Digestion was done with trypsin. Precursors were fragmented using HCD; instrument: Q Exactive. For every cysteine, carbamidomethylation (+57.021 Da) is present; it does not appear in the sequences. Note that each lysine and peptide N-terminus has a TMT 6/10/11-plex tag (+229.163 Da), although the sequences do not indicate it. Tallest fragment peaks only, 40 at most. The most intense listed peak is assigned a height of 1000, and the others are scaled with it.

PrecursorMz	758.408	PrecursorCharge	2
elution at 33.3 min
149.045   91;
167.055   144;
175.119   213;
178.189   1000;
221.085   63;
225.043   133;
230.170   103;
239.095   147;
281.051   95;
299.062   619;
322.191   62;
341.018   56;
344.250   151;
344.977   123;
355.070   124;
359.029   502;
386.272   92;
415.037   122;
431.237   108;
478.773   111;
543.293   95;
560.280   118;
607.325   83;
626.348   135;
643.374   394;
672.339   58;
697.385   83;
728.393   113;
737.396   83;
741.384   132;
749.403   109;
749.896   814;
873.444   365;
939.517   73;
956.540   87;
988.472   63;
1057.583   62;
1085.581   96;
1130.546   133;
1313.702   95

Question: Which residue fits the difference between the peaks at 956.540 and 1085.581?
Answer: The residue matching the gap of 129.041 is glutamate (E), residue mass 129.043.

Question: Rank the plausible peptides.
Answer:
1. RAADALEEQQR, 99%

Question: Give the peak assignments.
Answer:
ion	m/z
y1	175.119
cleaved tag	230.170
b1	386.272
y3	431.237
b7 2+	478.773
b8 2+	543.293
y4	560.280
b9 2+	607.325
b4-NH3	626.348
b4	643.374
b5-NH3	697.385
prec-H2O 2+	749.403
prec-NH3 2+	749.896
y7	873.444
b7-NH3	939.517
b7	956.540
y8	988.472
a8	1057.583
b8	1085.581
y10	1130.546

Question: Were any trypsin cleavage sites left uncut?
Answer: 1; cleavage was missed after R1.

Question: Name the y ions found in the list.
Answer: y1, y3, y4, y7, y8 and y10.

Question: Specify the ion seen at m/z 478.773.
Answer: The ion observed at m/z 478.773 is b7 2+. It represents the first 7 residues (RAADALE), charge 2+.

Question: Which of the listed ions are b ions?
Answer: b1, b4, b7, b8 and b9.